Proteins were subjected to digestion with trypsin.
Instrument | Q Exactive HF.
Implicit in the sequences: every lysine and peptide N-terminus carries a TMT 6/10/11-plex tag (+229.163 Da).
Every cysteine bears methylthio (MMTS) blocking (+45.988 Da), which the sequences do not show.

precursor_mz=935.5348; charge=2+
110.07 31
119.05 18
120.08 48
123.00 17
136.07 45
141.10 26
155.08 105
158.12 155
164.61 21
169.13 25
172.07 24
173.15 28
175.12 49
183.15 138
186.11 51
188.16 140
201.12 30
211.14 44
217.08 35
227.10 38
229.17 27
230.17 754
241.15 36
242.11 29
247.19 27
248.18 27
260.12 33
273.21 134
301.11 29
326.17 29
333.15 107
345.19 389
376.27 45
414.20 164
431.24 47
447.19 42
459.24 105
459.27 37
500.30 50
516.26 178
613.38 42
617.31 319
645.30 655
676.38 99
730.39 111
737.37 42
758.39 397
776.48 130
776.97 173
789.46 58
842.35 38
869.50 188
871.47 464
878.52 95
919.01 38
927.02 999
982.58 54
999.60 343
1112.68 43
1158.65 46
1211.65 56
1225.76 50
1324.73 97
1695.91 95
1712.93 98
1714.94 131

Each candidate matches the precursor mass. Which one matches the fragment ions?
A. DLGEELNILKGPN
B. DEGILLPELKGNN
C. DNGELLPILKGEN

The peptide is DNGELLPILKGEN (C).

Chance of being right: 0.99
Fragment matches:
y4 676.38
y5 789.46
y7 999.60
y7²⁺ 500.30
y8 1112.68
y9 1225.76
y9²⁺ 613.38
b1 345.19
b2 459.24
b3 516.26
b4 645.30
b5 758.39
b6 871.47
b10²⁺ 776.48
b12²⁺ 869.50
y3-H2O 301.11
y7-NH3 982.58
a2 431.24
a4 617.31
a5 730.39
precursor-NH3²⁺ 927.02
internal NG 172.07
internal LP-CO 183.15
internal LP 211.14
internal NGEL 414.20
intact tag 230.17